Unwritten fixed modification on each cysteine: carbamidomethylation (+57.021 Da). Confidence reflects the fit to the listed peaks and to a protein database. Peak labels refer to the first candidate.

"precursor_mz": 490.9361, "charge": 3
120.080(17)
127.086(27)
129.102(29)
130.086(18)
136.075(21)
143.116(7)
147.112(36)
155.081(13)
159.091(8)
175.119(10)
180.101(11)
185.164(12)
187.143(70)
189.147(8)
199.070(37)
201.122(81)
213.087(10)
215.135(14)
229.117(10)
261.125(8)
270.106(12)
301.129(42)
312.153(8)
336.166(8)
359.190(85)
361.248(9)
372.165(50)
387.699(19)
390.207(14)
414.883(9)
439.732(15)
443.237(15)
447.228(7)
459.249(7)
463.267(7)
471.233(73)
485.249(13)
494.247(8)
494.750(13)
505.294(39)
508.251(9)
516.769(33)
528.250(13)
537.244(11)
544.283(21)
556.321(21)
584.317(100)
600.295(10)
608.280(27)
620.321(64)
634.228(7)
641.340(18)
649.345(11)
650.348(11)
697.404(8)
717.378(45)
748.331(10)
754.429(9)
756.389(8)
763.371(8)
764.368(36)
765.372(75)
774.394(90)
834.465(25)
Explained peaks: 127.09 is GP-28 internal; 129.10 is y(1)-18; 130.09 is y(1)-17; 136.08 is immonium Y; 147.11 is y(1); 155.08 is GP internal; 213.09 is PN(+0.98) internal; 270.11 is GPN(+0.98) internal; 301.13 is b(2); 359.19 is y(7)^2; 361.25 is y(3); 372.17 is b(3); 387.70 is y(8)^2; 443.24 is a(4); 471.23 is b(4); 505.29 is y(5); 556.32 is a(5); 584.32 is b(5); 620.32 is y(6); 697.40 is b(6); 717.38 is y(7); 754.43 is b(7); 756.39 is y(8)-18; 774.39 is y(8)
Leading candidate: YHAVIIGPN(+0.98)GSTIK (0.99)
Mods: deamidation on N9
Elemental formula: C67H107N17O20
Precursor mass error: -0.9 ppm
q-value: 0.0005
Protein: K Homology domain-containing protein (imph-1, K8FE02)
Position in protein: 321-334
Organism: Caenorhabditis elegans
Precursor neutral mass: 1469.786 Da
Order taken from the database: Y1-H2, G10-S11, T12-I13

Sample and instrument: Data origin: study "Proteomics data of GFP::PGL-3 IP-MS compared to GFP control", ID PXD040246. The origin of the sample is Caenorhabditis elegans. Conditions of this sample: material: embryos; treatment: heat stress (26 °C); extract: GFP-Trap immunoprecipitation. Cleaved with trypsin. Which instrument and fragmentation? Orbitrap Exploris 480 and HCD.